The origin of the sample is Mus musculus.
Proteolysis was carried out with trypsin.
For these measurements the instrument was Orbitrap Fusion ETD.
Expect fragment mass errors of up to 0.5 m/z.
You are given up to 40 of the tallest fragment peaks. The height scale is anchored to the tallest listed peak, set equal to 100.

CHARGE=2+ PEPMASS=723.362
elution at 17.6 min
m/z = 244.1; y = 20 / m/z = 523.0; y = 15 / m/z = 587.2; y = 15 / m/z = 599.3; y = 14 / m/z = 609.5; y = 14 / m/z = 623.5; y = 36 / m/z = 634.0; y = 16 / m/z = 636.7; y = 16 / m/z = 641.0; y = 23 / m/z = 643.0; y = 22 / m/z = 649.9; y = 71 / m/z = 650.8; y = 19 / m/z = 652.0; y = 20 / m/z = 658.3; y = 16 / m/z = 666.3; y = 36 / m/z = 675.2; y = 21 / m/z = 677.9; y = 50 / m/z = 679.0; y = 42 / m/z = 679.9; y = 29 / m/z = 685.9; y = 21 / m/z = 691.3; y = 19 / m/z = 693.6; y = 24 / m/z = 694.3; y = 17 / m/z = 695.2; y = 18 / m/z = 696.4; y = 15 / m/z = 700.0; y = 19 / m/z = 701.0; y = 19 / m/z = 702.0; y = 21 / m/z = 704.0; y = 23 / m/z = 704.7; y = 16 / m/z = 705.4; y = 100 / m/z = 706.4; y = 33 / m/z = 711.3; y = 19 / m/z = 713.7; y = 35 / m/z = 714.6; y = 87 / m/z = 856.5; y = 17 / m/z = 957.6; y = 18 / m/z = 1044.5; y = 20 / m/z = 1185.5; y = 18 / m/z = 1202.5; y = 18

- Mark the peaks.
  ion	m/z
y2	244.1
y6	599.3
y8	856.5
y9	957.6
y10	1044.5
y10(2+)	523.0
y12(2+)	652.0
b11	1202.5
y7-NH3	711.3
y12-H2O(2+)	643.0
b11-NH3	1185.5
p-H2O(2+)	714.6

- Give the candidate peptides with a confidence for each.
  (+42.01)-TEESTKENLGAPK (confidence 0.99)

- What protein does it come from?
  Transmembrane protein 100 (Tmem100, Q9CQG9), residues 2 to 14.